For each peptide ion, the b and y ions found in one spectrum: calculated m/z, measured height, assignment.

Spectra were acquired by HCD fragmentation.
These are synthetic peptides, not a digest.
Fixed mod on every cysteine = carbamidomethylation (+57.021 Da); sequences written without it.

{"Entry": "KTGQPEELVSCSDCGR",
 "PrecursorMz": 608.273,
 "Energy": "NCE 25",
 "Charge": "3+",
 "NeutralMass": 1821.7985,
 "mz_array": [377.6340,385.6876,392.1711,415.2299,421.1500,442.2296,470.6842,491.7638,507.1980,535.2798,594.2300,704.7952,754.2607,770.3679,841.2927,883.4520,940.3611,982.5204,1069.5524],
 "intensity_array": [15,4,4,21,23,23,9,17,13,11,42,4,34,22,100,48,15,27,5],
 "assignment": ["y6++","b7++","y3+","b4+","y7++","b8++","y8++","b9++","y4+","b10++","y5+","y12++","y6+","b7+","y7+","b8+","y8+","b9+","b10+"]}

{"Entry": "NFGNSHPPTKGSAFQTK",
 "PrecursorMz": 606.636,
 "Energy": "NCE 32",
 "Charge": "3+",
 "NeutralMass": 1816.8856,
 "mz_array": [147.1128,248.1605,262.1186,319.1401,341.1819,369.6927,376.2191,433.1830,433.7402,484.2640,520.2150,523.2875,532.7904,581.3168,594.3246,649.8462,657.2739,681.3566,693.3622,738.3781,750.3837,778.8944,852.4286,866.4730,952.4272,967.5208,1064.5735,1161.6262,1298.6852],
 "intensity_array": [8,16,22,5,1,1,4,1,4,1,1,6,10,86,5,11,4,5,9,24,12,100,10,4,1,2,8,40,1],
 "assignment": ["y1+","y2+","b2+","b3+","y6++","y7++","y3+","b4+","y8++","y9++","b5+","y4+","y10++","y11++","y5+","y12++","b6+","y6+","y13++","y7+","y14++","y15++","y16++","y8+","b9+","y9+","y10+","y11+","y12+"]}

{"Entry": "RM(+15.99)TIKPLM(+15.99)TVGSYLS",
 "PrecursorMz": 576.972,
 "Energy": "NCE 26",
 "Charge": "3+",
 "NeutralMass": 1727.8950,
 "mz_array": [106.0499,203.0994,219.1339,304.1438,405.1915,518.2755,552.7988,602.3331,630.8438,646.3705,674.3598,726.3668,755.8915,812.4335],
 "intensity_array": [21,7,13,1,1,17,2,5,5,4,32,5,100,19],
 "assignment": ["y1+","b3++","y2+","b2+","b3+","b4+","b9++","b10++","b11++","b5+","b12++","y7+","b13++","b14++"]}